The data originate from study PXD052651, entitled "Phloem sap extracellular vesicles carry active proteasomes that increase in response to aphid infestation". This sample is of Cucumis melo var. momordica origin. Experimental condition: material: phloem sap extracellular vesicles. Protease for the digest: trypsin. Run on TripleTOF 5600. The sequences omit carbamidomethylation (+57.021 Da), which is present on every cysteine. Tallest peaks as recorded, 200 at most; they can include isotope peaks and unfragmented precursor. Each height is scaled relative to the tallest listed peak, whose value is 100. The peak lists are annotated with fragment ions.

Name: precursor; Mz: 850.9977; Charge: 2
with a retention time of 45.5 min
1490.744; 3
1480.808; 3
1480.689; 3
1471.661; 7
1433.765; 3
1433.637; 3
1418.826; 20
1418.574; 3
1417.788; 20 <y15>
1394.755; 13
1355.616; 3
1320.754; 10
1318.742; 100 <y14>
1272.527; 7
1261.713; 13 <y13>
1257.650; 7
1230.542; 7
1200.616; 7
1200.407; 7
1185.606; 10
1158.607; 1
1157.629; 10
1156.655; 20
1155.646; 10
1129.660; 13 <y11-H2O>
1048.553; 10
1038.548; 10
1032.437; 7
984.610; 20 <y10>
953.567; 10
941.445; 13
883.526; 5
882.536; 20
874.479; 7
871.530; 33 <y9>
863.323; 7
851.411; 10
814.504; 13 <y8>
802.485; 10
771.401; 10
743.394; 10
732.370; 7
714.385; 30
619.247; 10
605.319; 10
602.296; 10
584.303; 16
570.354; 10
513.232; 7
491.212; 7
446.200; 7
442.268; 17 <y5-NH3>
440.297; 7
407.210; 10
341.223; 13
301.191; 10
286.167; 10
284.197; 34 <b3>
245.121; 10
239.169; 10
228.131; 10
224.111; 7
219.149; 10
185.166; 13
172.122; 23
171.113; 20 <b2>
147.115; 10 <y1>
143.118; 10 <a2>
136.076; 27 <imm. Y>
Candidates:
1) AVIVGGGYIGLELGAALK	0.90
Elemental formula: C79H133N19O22
Precursor error: -3.8 ppm
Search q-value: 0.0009
Protein: monodehydroascorbate reductase (NADH) (E5676_scaffold352G003660, A0A5D3DNM4)
Position in protein: 166-183
Protein's organism: Cucumis melo
Residues whose order the peaks leave open: A1-V2, G6-Y8, L11-L17